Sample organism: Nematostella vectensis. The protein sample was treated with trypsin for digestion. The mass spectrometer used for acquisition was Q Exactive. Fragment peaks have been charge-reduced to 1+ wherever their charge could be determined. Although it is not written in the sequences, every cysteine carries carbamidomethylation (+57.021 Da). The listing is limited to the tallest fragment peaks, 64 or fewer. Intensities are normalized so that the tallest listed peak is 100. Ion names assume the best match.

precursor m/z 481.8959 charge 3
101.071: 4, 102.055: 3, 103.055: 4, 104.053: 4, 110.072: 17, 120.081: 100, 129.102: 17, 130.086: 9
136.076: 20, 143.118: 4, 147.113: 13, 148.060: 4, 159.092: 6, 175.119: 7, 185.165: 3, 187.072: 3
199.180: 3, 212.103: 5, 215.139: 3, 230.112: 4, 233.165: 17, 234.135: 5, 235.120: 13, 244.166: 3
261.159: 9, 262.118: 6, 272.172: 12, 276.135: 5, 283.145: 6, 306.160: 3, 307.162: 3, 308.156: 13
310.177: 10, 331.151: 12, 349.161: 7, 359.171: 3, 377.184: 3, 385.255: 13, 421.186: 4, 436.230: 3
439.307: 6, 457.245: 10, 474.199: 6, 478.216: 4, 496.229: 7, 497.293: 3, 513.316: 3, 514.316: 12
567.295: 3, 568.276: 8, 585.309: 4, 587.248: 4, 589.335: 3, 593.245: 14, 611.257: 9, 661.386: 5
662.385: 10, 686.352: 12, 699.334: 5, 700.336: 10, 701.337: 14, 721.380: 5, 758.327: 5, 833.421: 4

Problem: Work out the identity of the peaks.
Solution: 101.07 -> Imm-Q, 110.07 -> Imm-H, 120.08 -> Imm-F, 129.10 -> y1-H2O, 130.09 -> y1-NH3, 136.08 -> Imm-Y, 147.11 -> y1, 212.10 -> int PN, 230.11 -> int TQ, 235.12 -> b2, 262.12 -> int NF, 276.14 -> int QF, 310.18 -> y2, 331.15 -> b3-H2O, 349.16 -> b3, 359.17 -> int PNF, 377.18 -> int FTQ, 421.19 -> b7-H2O++, 457.25 -> y3, 474.20 -> int PNFD, 478.22 -> b4-H2O, 496.23 -> b4, 567.30 -> y4-H2O, 568.28 -> y4-NH3, 585.31 -> y4, 593.25 -> b5-H2O, 611.26 -> b5, 686.35 -> y5, 758.33 -> b6, 833.42 -> y6

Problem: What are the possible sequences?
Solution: HPNFDFTQFYK (high)

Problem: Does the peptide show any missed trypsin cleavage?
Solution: No missed cleavages.